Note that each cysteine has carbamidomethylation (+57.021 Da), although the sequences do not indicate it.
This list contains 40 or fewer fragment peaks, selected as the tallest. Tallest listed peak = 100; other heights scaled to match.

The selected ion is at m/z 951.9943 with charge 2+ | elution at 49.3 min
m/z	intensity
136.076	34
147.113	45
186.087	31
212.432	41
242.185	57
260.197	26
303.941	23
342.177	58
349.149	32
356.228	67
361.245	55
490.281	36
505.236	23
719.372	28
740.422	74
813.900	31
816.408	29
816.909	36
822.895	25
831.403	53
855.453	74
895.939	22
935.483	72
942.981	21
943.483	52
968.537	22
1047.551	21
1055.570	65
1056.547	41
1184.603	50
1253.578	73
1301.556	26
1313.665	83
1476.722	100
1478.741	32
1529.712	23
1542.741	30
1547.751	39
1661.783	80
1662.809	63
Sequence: IKNAYEESLDHLETLK
How sure: 99%
Modified residues: none; Chemical formula: C84H135N21O29; Protein: Myosin-1 (Myh1, Q5SX40); Residues: 1491-1506; Taxon: Mus musculus; Order taken from the database: I1-K2, H11-L12
Fragment ions: y12 (1476.722), y11 (1313.665), y14 (1661.783), y7 (855.453), y6 (740.422), b3 (356.228), y9 (1055.570), b2 (242.185), y3 (361.245), y14(2+) (831.403), parent-NH3(2+) (943.483), y10 (1184.603), y1 (147.113), y13 (1547.751), y4 (490.281), imm(Y) (136.076), internal NAY (349.149), internal NA (186.087), b13 (1542.741), b6 (719.372), y2 (260.197), y14-NH3(2+) (822.895), y8 (968.537), parent-H2O(2+) (942.981)

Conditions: Species of origin: Mus musculus. Proteins were proteolysed with trypsin. Instrument: Q Exactive HF, HCD.